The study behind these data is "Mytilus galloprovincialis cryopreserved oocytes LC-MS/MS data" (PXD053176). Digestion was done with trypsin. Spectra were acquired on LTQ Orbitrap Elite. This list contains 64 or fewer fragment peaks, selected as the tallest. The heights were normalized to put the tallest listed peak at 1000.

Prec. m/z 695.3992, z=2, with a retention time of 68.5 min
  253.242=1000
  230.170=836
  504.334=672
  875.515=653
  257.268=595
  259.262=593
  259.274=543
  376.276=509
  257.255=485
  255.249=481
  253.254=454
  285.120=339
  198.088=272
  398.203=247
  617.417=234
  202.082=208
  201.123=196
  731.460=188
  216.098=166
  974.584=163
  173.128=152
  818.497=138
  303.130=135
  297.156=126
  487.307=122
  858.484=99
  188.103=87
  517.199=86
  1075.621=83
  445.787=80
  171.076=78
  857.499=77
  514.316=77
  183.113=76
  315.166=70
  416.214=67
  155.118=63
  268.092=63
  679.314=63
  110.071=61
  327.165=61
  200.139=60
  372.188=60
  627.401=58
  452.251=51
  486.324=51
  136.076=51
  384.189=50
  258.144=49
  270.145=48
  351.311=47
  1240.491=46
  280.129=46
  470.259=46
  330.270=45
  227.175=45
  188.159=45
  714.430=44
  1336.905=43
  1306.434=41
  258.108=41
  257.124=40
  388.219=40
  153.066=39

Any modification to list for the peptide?
Yes. Modification(s): a TMT 6/10/11-plex tag on K11.

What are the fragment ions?
376.28	y1 +K(+229.16)
504.33	y2 +Q
617.42	y3 +I
731.46	y4 +N
818.50	y5 +S
875.52	y6 +G
974.58	y7 +V
201.12	b2 +LS
315.17	b3 +N
416.21	b4 +T
486.32	y2-H2O
487.31	y2-NH3
714.43	y4-NH3
857.50	y6-H2O
858.48	y6-NH3
183.11	b2-H2O
297.16	b3-H2O
398.20	b4-H2O
173.13	a2
388.22	a4
258.14	internal TVG
285.12	internal SNT-H2O
303.13	internal SNT
372.19	internal NTVG
230.17	cleaved tag

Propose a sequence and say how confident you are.
LSNTVGSNIQK(+229.16) (0.99)

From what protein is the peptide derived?
Syntaxin-7 (MGAL_10B058403, A0A8B6EA65), residues 32 to 42.

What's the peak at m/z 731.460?
m/z 731.460 is y4: the last 4 residues (NIQK), charge 1+.

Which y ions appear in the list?
y1, y2, y3, y4, y5, y6 and y7.